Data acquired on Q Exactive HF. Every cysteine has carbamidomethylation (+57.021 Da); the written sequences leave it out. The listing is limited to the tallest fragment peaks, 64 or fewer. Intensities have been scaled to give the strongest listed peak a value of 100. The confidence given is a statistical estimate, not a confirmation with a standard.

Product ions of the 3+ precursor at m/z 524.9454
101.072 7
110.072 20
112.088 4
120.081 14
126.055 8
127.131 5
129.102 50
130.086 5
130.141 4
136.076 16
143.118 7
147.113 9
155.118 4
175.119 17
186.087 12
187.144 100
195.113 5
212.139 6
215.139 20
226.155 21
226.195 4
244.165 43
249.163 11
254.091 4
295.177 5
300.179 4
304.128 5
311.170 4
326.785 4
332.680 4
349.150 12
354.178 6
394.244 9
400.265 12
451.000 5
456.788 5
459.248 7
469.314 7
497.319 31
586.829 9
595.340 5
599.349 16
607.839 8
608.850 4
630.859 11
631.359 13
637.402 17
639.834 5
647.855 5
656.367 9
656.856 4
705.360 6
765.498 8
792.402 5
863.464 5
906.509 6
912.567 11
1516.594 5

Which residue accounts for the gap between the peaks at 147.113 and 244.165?
The observed gap, 97.052, agrees with the residue mass of proline (P), 97.053.

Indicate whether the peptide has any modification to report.
Yes (phosphorylation on S9).

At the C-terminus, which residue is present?
The residue is lysine (K).

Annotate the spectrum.
147.113 = y1+ | 244.165 = y2+ | 469.314 = y4+ | 863.464 = y7+ | 215.139 = b2+ | 129.102 = y1-H2O+ | 130.086 = y1-NH3+ | 226.155 = y2-H2O+ | 637.402 = y6-H3PO4+ | 765.498 = y7-H3PO4+ | 912.567 = y8-H3PO4+ | 456.788 = y8-H3PO4++ | 595.340 = y10-H3PO4++ | 630.859 = y11-H3PO4++ | 187.144 = a2+ | 186.087 = internal-AN | 349.150 = internal-ANY | 120.081 = F immonium | 136.076 = Y immonium | 631.359 = y11-H3PO4++ M+1

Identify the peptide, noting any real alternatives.
1) TLANYFKVS(ph)PKPK - 99%

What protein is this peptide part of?
ATPase family AAA domain-containing protein 5 (ATAD5, Q96QE3), residues 1236 to 1248.

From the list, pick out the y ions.
y1, y2, y4 and y7.

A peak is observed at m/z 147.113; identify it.
The signal at m/z 147.113 corresponds to y1+, namely the last residue (K), charge 1+.